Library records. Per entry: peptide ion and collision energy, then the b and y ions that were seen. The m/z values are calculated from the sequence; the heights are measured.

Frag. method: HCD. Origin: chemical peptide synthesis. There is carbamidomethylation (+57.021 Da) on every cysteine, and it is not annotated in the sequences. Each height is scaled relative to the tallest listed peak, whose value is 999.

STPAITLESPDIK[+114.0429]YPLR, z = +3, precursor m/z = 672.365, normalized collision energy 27
175.119 104 y1+
189.087 500 b2+
274.663 21 y4++
288.203 21 y2+
357.177 125 b4+
385.256 625 y3+
395.732 167 y5++
452.274 271 y6++
470.261 42 b5+
548.319 999 y4+
558.314 957 y8++
571.309 21 b6+
601.830 500 y9++
666.351 271 y10++
684.393 42 b7+
722.893 187 y11++
773.417 500 y12++
790.457 645 y5+
829.959 375 y13++
864.446 42 b15++
865.478 208 y14++
903.541 208 y6+
914.004 895 y15++
1018.568 167 y7+
1115.621 666 y8+
1202.653 437 y9+
1331.695 291 y10+
1444.779 83 y11+
1545.827 83 y12+

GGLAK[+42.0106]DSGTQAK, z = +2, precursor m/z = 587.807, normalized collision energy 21
147.113 130 y1+
218.150 160 y2+
228.134 340 b3+
299.171 380 b4+
346.208 80 y3+
438.725 110 y8++
447.256 60 y4+
469.277 509 b5+
474.243 679 y9++
504.278 150 y5+
530.785 360 y10++
559.296 40 y11++
584.304 190 b6+
591.310 360 y6+
671.336 70 b7+
706.337 999 y7+
728.357 30 b8+
829.405 40 b9+
876.442 679 y8+
947.479 320 y9+
957.464 70 b10+
1028.501 110 b11+

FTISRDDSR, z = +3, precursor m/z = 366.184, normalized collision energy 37
175.119 170 y1+
249.123 20 b2+
262.151 999 y2+
324.657 10 y5++
368.173 70 y6++
377.178 80 y3+
424.715 70 y7++
492.205 70 y4+

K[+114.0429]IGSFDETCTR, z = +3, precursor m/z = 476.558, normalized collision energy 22
175.119 70 y1+
218.602 70 y3++
269.126 240 y4++
276.167 190 y2+
333.647 60 y5++
356.229 240 b2+
381.693 180 b6++
391.161 70 y6++
413.251 40 b3+
436.197 759 y3+
446.214 90 b7++
464.695 40 y7++
496.738 110 b8++
500.283 220 b4+
508.211 10 y8++
536.722 30 y9++
537.245 999 y4+
647.351 410 b5+
666.288 410 y5+
762.378 430 b6+
781.315 200 y6+
891.421 270 b7+
992.468 40 b8+

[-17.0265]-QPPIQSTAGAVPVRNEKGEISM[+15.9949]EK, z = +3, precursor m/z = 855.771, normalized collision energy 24
147.113 10 y1+
209.092 90 b2+
306.145 80 b3+
419.229 150 b4+
469.237 10 y8++
510.223 20 y4+
547.287 210 b5+
623.307 20 y5+
634.320 80 b6+
668.830 20 y11++
718.364 20 y12++
766.891 330 y13++
809.371 30 y7+
816.425 90 y14++
851.943 50 y15++
863.426 40 b9+
880.454 310 y16++
915.973 210 y17++
934.463 50 b10+
937.466 20 y8+
966.496 230 y18++
1010.012 999 y19++
1033.531 20 b11+
1066.509 30 y9+
1074.042 270 y20++
1130.584 40 b12+
1179.110 130 y22++
1210.100 10 b23++

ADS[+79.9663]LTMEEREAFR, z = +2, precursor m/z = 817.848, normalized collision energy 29
175.119 569 y1+
322.187 80 y2+
393.224 350 y3+
404.209 180 y6++
468.730 120 y7++
522.267 130 y4+
534.251 290 y8++
584.774 679 y9++
641.316 999 y10++
678.368 210 y5+
724.816 460 y11++
807.411 230 y6+
1242.471 50 b10+
1313.508 50 b11+

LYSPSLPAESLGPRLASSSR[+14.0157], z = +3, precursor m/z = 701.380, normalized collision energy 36
189.135 30 y1+
277.155 100 b2+
364.187 30 b3+
572.825 80 y11++
637.347 30 y12++
672.865 60 y13++
721.392 999 y14++
777.934 130 y15++
821.450 200 y16++
869.976 390 y17++
870.470 270 b17++
913.492 330 y18++
913.986 220 b18++
995.024 40 y19++

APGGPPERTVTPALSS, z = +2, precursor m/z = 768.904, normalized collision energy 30
106.050 10 y1+
169.097 210 b2+
193.082 230 y2+
226.119 30 b3+
283.140 100 b4+
306.166 90 y3+
380.193 30 b5+
432.222 20 b9++
474.256 470 y5+
532.280 200 b11++
575.304 120 y6+
580.807 360 b12++
616.325 999 b13++
627.838 90 y12++
672.867 470 b14++
716.383 270 b15++
733.386 40 y15++
762.389 30 b8+
863.437 40 b9+
962.505 170 b10+
1063.553 719 b11+
1157.616 30 y11+
1160.606 40 b12+
1231.643 340 b13+
1254.669 70 y12+
1311.690 30 y13+
1344.727 160 b14+
1368.712 80 y14+